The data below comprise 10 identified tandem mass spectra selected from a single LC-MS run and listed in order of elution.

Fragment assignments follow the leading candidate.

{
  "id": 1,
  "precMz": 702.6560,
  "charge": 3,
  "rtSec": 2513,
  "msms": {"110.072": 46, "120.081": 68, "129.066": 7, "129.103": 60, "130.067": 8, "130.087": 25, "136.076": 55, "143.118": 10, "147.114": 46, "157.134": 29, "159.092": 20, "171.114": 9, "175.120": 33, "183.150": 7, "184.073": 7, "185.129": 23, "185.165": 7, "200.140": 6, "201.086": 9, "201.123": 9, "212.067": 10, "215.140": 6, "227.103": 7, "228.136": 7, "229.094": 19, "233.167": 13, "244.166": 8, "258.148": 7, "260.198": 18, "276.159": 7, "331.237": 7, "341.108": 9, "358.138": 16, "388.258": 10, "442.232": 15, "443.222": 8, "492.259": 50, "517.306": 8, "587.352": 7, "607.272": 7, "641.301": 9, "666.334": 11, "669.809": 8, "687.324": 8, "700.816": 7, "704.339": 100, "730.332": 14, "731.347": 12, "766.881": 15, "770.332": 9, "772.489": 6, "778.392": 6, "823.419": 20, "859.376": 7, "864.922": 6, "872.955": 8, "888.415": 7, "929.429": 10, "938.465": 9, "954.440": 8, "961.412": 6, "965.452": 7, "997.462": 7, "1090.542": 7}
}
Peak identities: 120.081 is immonium F, 129.103 is y1-H2O+, 130.067 is y2-NH3++, 130.087 is y1-NH3+, 136.076 is immonium Y, 147.114 is y1+, 157.134 is a2+, 185.129 is b2+, 258.148 is y2-H2O+, 276.159 is y2+, 442.232 is b4+, 641.301 is y5+
Call: LAEQAERYEEM[Oxidation]VSFMEK
Match probability: 0.90

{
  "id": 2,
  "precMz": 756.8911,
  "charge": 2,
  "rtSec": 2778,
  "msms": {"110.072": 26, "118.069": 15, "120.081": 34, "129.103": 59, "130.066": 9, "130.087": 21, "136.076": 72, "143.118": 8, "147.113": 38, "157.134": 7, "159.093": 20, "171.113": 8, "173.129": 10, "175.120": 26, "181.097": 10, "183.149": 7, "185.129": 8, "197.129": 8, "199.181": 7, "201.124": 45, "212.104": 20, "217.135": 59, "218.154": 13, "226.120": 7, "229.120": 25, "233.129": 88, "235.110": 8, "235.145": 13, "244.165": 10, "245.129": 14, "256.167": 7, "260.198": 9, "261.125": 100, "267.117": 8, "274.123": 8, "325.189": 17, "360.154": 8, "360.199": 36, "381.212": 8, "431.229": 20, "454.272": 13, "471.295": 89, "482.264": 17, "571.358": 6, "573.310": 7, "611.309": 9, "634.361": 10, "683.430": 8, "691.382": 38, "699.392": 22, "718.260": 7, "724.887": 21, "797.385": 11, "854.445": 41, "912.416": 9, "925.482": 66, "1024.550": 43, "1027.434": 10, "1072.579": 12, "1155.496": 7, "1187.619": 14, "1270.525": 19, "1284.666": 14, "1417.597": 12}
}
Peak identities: 129.103 is y1-H2O+, 130.087 is y1-NH3+, 136.076 is immonium Y, 147.113 is y1+, 201.124 is a2+, 229.120 is b2+, 260.198 is y2+, 325.189 is internal PNL, 431.229 is internal PYVA, 454.272 is y4-NH3+, 471.295 is y4+, 634.361 is y5+, 691.382 is y6+, 854.445 is y7+, 925.482 is y8+, 1024.550 is y9+, 1187.619 is y10+, 1284.666 is y11+
Call: VEPYVAYGYPNLK
Match probability: 0.99

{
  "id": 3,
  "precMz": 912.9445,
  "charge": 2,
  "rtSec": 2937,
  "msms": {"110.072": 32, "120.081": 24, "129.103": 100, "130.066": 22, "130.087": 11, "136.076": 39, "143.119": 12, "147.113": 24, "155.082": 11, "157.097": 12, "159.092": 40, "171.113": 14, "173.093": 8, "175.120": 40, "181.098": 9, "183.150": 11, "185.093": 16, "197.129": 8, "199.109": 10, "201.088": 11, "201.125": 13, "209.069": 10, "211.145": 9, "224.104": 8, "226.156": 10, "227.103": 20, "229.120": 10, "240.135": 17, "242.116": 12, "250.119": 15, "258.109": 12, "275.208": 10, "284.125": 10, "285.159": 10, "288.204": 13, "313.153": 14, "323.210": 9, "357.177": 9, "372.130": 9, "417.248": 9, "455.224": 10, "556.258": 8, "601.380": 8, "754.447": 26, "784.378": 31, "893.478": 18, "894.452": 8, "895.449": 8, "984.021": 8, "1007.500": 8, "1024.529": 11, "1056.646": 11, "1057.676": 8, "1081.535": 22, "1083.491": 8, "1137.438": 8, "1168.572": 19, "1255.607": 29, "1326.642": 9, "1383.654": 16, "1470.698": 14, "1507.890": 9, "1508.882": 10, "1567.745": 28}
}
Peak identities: 136.076 is immonium Y, 175.120 is y1+, 224.104 is internal PSG-H2O, 240.135 is b3-H2O+, 242.116 is internal PSG, 288.204 is y2+, 313.153 is internal PSGA, 417.248 is y3+, 784.378 is y15++, 893.478 is y7+, 1007.500 is y8-NH3+, 1024.529 is y8+, 1081.535 is y9+, 1168.572 is y10+, 1255.607 is y11+, 1326.642 is y12+, 1383.654 is y13+, 1470.698 is y14+, 1567.745 is y15+
Call: ASVPSGASSGMYEAIELR
Match probability: 0.99

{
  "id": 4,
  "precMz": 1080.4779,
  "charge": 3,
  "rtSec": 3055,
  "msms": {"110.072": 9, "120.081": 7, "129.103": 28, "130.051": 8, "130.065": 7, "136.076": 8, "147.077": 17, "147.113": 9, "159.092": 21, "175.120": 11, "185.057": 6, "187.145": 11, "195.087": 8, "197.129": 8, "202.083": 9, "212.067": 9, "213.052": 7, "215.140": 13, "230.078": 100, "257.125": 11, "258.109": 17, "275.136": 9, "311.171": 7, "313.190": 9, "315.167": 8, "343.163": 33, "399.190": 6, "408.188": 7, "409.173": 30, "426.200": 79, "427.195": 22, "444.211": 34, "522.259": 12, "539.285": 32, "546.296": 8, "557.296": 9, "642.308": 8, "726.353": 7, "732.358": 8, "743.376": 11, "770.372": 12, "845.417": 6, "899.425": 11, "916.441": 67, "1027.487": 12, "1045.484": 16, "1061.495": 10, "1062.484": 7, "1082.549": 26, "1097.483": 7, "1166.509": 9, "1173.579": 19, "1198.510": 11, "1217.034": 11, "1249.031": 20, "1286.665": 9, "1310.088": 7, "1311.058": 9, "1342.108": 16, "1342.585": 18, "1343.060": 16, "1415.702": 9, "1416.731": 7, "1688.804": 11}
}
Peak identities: 130.051 is y1-NH3+, 147.077 is y1+, 159.092 is immonium W, 187.145 is internal LT-CO, 197.129 is internal LT-H2O, 202.083 is a2+, 212.067 is b2-H2O+, 213.052 is b2-NH3+, 215.140 is internal LT, 230.078 is b2+, 257.125 is y2-H2O+, 258.109 is y2-NH3+, 275.136 is y2+, 313.190 is internal PSK, 315.167 is a3+, 343.163 is b3+, 426.200 is b4-H2O+, 444.211 is b4+, 539.285 is b5-H2O+, 557.296 is b5+, 642.308 is internal PSKAEE, 726.353 is b6-NH3+, 732.358 is y6+, 743.376 is b6+, 916.441 is y8+, 1045.484 is y9+, 1097.483 is y19++, 1166.509 is y21-CH4SO++, 1173.579 is y10+, 1198.510 is y21++, 1217.034 is y22-CH4SO++, 1249.031 is y22++, 1286.665 is y11+, 1310.088 is b23-NH3++, 1415.702 is y12+, 1688.804 is y15+
Call: DNLTLWTSDM[Oxidation]QDDGTDEIKEPSKAEEQQ
Match probability: 0.99

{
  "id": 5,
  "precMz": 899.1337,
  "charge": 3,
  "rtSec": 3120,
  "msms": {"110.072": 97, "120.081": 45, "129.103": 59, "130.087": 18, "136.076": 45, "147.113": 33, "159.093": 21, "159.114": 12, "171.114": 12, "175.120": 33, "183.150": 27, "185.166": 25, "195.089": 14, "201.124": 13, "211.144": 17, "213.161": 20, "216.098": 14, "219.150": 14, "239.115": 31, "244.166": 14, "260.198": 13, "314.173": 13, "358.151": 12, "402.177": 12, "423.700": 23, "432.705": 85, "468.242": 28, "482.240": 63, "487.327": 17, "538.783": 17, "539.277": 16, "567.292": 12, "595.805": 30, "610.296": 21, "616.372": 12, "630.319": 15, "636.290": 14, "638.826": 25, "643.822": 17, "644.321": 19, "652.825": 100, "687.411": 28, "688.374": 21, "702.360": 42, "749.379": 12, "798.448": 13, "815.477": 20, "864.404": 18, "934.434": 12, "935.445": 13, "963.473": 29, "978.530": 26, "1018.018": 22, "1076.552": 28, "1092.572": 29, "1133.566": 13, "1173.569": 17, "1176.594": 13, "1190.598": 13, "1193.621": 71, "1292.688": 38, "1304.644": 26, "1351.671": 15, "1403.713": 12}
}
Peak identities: 110.072 is immonium H, 129.103 is y1-H2O+, 130.087 is y1-NH3+, 136.076 is immonium Y, 147.113 is y1+, 171.114 is internal IG, 185.166 is internal VI-CO, 201.124 is internal VT, 213.161 is internal VI, 216.098 is internal TN, 239.115 is b2+, 244.166 is y4++, 260.198 is y2+, 402.177 is b3+, 423.700 is b7-H2O++, 432.705 is b7++, 482.240 is b8++, 487.327 is y4+, 538.783 is b9++, 567.292 is b10++, 595.805 is b11++, 616.372 is y5+, 636.290 is b5+, 643.822 is b12-H2O++, 644.321 is b12-H2O++ 13C, 652.825 is b12++, 687.411 is y6+, 702.360 is b13++, 749.379 is b6+, 864.404 is b7+, 963.473 is b8+, 978.530 is y8+, 1076.552 is b9+, 1092.572 is y9+, 1176.594 is y10-NH3+, 1190.598 is b11+, 1193.621 is y10+, 1292.688 is y11+, 1304.644 is b12+, 1403.713 is b13+
Call: HTYPHLDVIGGNVVTNYQAENLIK
Match probability: 0.99

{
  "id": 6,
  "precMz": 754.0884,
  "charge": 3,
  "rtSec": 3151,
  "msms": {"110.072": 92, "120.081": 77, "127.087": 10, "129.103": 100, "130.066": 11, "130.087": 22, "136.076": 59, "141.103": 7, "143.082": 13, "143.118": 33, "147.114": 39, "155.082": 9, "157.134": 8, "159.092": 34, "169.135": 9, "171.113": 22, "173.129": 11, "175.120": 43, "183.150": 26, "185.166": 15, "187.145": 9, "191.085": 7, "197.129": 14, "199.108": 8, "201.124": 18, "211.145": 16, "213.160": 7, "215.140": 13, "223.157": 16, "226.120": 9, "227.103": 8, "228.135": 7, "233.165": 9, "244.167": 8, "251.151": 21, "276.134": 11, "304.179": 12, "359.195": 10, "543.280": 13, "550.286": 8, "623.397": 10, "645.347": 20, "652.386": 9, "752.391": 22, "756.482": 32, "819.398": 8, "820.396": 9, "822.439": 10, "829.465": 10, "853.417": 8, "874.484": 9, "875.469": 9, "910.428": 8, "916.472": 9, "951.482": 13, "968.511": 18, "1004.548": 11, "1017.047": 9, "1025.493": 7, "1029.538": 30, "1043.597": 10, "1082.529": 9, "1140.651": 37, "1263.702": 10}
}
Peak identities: 110.072 is immonium H, 141.103 is b3-H2O++, 175.120 is y1+, 211.145 is b2-NH3+, 645.347 is y5+, 829.465 is y7+, 916.472 is y16-NH3++, 1017.047 is y18++, 1043.597 is y9+, 1140.651 is y10+
Call: KVAIQLNDTHPTLAIPELMR
Match probability: 0.90

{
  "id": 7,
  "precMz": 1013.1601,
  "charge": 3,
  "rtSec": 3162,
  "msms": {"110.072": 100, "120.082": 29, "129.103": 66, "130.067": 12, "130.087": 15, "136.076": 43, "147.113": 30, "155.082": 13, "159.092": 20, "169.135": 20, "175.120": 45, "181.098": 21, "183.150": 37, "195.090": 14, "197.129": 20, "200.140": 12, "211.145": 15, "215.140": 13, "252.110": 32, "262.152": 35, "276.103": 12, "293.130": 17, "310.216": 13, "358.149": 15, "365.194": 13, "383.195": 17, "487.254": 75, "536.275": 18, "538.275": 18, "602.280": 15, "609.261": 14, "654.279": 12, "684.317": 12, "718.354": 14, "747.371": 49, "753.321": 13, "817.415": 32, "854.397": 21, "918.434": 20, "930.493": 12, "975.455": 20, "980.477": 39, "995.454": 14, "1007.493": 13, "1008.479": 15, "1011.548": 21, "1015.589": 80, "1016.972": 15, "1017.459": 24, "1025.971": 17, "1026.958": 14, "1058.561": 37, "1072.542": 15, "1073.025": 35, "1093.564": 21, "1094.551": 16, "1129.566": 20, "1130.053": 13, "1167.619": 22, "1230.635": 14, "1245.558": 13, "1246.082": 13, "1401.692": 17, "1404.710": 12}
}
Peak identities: 110.072 is immonium H, 120.082 is immonium F, 136.076 is immonium Y, 175.120 is y1+, 262.152 is y2+, 365.194 is internal NHL, 538.275 is y10-H2O++, 654.279 is b13-H2O++, 718.354 is y7+, 817.415 is y8+, 980.477 is y9+, 1007.493 is p-NH3+++, 1072.542 is y21++, 1093.564 is y10+, 1230.635 is y11+, 1401.692 is y13+
Call: DTFRDDGSTASTAVLVGNHLYVANVGDSR
Match probability: 0.90

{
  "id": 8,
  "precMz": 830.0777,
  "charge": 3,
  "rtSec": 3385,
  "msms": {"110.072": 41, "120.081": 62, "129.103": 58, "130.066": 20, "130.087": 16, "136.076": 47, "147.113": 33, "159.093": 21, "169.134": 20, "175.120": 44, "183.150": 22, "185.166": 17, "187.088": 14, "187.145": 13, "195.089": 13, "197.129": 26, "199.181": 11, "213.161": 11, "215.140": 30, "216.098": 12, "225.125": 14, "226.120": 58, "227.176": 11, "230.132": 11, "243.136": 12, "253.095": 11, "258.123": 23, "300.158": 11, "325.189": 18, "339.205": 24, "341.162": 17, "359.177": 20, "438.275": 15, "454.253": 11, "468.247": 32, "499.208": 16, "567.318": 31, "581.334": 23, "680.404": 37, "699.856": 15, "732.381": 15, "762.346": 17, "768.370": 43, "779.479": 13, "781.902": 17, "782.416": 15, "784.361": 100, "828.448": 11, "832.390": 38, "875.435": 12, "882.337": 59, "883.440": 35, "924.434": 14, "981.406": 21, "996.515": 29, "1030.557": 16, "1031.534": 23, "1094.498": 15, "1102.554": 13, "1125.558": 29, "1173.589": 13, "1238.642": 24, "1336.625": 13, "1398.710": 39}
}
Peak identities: 110.072 is immonium H, 120.081 is immonium F, 129.103 is y1-H2O+, 130.066 is y2-NH3++, 130.087 is y1-NH3+, 147.113 is y1+, 159.093 is immonium W, 230.132 is a2+, 258.123 is b2+, 300.158 is internal LEG, 341.162 is b3-H2O+, 359.177 is b3+, 454.253 is b4-H2O+, 567.318 is b5-H2O+, 699.856 is y13++, 762.346 is y6+, 875.435 is y7+, 1031.534 is y9+, 1102.554 is y10+, 1173.589 is y11+, 1398.710 is y13+
Call: AWTILEGM[Oxidation]TAPQAAGVIHSDFEK
Match probability: 0.90

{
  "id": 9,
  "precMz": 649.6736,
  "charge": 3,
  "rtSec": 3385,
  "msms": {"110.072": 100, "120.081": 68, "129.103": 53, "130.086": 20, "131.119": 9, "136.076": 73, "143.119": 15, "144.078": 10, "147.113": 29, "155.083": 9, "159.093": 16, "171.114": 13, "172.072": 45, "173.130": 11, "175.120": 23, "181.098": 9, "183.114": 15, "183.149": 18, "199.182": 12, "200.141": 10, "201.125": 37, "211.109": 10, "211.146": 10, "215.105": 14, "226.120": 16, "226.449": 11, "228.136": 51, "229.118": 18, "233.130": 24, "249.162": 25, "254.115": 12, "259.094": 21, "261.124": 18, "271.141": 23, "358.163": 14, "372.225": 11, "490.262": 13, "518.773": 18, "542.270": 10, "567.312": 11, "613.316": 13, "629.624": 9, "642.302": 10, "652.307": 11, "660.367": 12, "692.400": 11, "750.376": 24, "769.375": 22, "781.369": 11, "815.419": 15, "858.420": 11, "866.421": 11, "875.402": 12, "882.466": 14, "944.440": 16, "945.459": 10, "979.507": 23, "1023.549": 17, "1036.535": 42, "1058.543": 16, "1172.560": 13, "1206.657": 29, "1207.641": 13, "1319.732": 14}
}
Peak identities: 129.103 is y1-H2O+, 130.086 is y1-NH3+, 136.076 is immonium Y, 144.078 is a2+, 147.113 is y1+, 172.072 is b2+, 228.136 is internal GLG, 254.115 is b3-NH3+, 271.141 is b3+, 358.163 is internal VEE, 490.262 is y8++, 518.773 is y9++, 567.312 is y4+, 660.367 is y12++, 769.375 is y6+, 781.369 is b8-NH3+, 882.466 is y7+, 979.507 is y8+, 1036.535 is y9+, 1206.657 is y11+, 1319.732 is y12+
Call: NGVEEVLGLGPLSDYEKK
Match probability: 0.99

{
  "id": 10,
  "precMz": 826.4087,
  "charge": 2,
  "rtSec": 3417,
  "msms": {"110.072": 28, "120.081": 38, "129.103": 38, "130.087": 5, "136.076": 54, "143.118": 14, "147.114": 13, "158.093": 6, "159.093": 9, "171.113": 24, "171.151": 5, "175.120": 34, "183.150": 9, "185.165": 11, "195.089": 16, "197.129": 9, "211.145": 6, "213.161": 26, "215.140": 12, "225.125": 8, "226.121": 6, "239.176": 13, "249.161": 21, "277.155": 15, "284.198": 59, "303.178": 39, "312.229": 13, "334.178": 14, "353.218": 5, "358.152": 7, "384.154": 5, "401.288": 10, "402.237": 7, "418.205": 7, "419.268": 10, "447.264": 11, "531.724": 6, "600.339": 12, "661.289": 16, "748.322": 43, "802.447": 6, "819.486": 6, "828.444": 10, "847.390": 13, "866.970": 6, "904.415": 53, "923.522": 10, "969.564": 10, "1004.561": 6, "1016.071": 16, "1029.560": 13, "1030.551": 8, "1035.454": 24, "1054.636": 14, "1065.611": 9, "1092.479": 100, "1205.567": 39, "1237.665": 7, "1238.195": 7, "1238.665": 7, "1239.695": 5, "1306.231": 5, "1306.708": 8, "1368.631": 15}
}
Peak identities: 136.076 is immonium Y, 143.118 is a2+, 158.093 is y1-NH3+, 171.113 is b2+, 175.120 is y1+, 249.161 is internal LY-CO, 277.155 is internal LY, 284.198 is b3+, 303.178 is y3+, 334.178 is internal YLG, 418.205 is y4+, 419.268 is a4+, 447.264 is b4+, 661.289 is y7+, 748.322 is y8+, 847.390 is y9+, 904.415 is y10+, 1030.551 is b11-H2O+, 1035.454 is y11+, 1092.479 is y12+, 1205.567 is y13+, 1368.631 is y14+
Call: GLLYLGMGVSGGEDGAR
Match probability: 0.99

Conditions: enzyme=trypsin. The fragments were produced by HCD.